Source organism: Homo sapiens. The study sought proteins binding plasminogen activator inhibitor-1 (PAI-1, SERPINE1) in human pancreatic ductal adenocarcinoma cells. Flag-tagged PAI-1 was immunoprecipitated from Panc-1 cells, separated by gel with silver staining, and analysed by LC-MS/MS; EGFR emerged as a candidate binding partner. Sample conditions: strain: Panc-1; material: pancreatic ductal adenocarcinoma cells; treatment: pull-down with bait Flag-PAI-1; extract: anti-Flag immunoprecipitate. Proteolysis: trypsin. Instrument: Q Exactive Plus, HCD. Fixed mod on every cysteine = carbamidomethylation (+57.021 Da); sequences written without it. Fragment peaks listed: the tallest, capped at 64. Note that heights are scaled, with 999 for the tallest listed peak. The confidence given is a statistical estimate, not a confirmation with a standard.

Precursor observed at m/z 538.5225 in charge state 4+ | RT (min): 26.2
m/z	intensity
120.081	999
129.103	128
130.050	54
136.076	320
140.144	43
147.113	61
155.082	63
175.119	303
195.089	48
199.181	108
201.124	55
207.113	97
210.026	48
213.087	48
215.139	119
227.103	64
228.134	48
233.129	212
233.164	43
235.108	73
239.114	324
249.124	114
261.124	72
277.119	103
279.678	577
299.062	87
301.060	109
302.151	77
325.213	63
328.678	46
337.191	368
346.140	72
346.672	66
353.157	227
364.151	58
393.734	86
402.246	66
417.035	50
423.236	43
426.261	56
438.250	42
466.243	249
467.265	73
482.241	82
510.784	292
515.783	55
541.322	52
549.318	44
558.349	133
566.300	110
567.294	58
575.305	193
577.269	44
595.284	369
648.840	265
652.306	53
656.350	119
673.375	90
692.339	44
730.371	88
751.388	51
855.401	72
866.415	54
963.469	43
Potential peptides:
#1 THNLEPYFESFIN(deam)NLRR (99%)
Elemental formula: C97H143N27O29 | Calculated monoisotopic mass: 2150.0545 Da | Error: +3.0 ppm | Matched intensity: 78% | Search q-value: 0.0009 | Protein's organism: Homo sapiens | Order not fixed by the main ion series: T1-H2, N14-R16
Interpreted peaks:
| m/z | ion |
|---|---|
| 175.12 | y1 |
| 558.35 | y4 |
| 279.68 | y4^2 |
| 673.38 | y5 |
| 337.19 | y5^2 |
| 393.73 | y6^2 |
| 467.27 | y7^2 |
| 510.78 | y8^2 |
| 575.31 | y9^2 |
| 648.84 | y10^2 |
| 730.37 | y11^2 |
| 239.11 | b2 |
| 353.16 | b3 |
| 466.24 | b4 |
| 595.28 | b5 |
| 692.34 | b6 |
| 346.67 | b6^2 |
| 855.40 | b7 |
| 541.32 | y4-17 |
| 656.35 | y5-17 |
| 328.68 | y5-17^2 |
| 566.30 | y9-18^2 |
| 577.27 | b5-18 |
| 438.25 | a4 |
| 207.11 | int. SF-28 |
| 227.10 | int. EP |
| 228.13 | int. NL |
| 233.13 | int. PY-28 |
| 235.11 | int. SF |
| 249.12 | int. FE-28 |
| 261.12 | int. PY |
| 277.12 | int. FE |
| 346.14 | int. FES-18 |
| 364.15 | int. FES |
| 120.08 | immonium F |
| 136.08 | immonium Y |